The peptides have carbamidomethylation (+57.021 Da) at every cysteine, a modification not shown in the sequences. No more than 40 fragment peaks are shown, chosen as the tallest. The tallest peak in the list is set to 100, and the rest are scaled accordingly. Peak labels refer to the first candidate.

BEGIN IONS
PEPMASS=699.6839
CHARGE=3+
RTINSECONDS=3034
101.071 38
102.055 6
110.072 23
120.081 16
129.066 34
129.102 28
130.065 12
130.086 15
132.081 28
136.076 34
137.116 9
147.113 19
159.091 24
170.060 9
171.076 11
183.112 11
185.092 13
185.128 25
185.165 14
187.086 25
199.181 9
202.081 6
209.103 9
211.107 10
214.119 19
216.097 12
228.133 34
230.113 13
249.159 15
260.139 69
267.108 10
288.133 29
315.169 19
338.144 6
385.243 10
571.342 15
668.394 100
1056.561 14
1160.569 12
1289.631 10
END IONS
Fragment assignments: imm Q (101.071) | imm E (102.055) | imm H (110.072) | imm Y (136.076) | imm W (159.091) | int. PS (185.092) | y1 (185.128) | int. NS (202.081) | int. AH (209.103) | int. SQ (216.097) | a2 (260.139) | int. HE (267.108) | b2 (288.133) | int. AHE (338.144) | y3 (385.243) | y5 (571.342) | y6 (668.394) | y11 (1289.631)
Hits:
#1 TWQALAHEYNSQPSVSLR(+10.01), strong
Molecular formula: C86[13C]6H139N23[15N]4O29; Monoisotopic mass: 2096.0315 Da; Precursor mass error: -0.8 ppm; Backbone bonds with an ion: 6 of 17; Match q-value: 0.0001; Measured neutral mass: 2096.030 Da; Stretches of unproven order: T1-W2, Q3-H7, E8-Q12, S14-V15, S16-L17

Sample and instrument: The sample was prepared from Homo sapiens. For digestion, trypsin was used. Data were collected with HCD fragmentation on Q Exactive.